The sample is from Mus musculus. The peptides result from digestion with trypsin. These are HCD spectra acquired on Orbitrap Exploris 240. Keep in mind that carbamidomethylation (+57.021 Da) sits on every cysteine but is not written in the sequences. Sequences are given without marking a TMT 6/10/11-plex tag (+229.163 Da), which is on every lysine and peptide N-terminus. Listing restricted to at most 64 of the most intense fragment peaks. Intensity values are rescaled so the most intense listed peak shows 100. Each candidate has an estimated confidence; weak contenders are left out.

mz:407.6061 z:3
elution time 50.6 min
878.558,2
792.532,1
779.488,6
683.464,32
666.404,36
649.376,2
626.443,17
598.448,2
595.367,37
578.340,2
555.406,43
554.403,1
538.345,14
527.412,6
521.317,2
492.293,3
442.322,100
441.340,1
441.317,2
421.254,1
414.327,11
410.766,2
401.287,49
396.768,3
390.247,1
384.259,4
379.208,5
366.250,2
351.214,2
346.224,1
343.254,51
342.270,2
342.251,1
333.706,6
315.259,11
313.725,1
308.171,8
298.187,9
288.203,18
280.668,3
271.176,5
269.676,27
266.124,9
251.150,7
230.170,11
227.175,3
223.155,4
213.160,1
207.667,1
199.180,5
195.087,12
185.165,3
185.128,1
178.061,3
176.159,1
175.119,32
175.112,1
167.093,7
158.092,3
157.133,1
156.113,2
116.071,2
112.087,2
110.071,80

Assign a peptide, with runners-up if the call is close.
{"LVIAGHLLR": "very strong"}

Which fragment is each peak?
{"y1": 175.119, "y2": 288.203, "y3": 401.287, "y4": 538.345, "y4²⁺": 269.676, "y5": 595.367, "y5²⁺": 298.187, "y6": 666.404, "y6²⁺": 333.706, "y7": 779.488, "y7²⁺": 390.247, "y8": 878.558, "b1": 343.254, "b2": 442.322, "b3": 555.406, "b4": 626.443, "b5": 683.464, "b6²⁺": 410.766, "y1-NH3": 158.092, "y2-NH3": 271.176, "y3-NH3": 384.259, "y4-NH3": 521.317, "y5-NH3": 578.340, "y6-NH3": 649.376, "a1": 315.259, "a2": 414.327, "a3": 527.412, "a4": 598.448, "int IA-CO": 157.133, "int GH-CO": 167.093, "int IA": 185.128, "int VI-CO": 185.165, "int GH": 195.087, "int LL-CO": 199.180, "int VI": 213.160, "int HL-CO": 223.155, "int LL": 227.175, "int HL": 251.150, "int AGH": 266.124, "int GHL": 308.171, "int IAGH": 379.208, "int GHLL": 421.254, "imm(H)": 110.071, "imm(R-NH3)": 112.087, "cleaved tag": 230.170}

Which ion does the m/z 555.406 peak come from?
The peak at m/z 555.406 comes from b3, that is, the first 3 residues (LVI), charge 1+.

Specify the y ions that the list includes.
y1, y2, y3, y4, y5, y6, y7 and y8.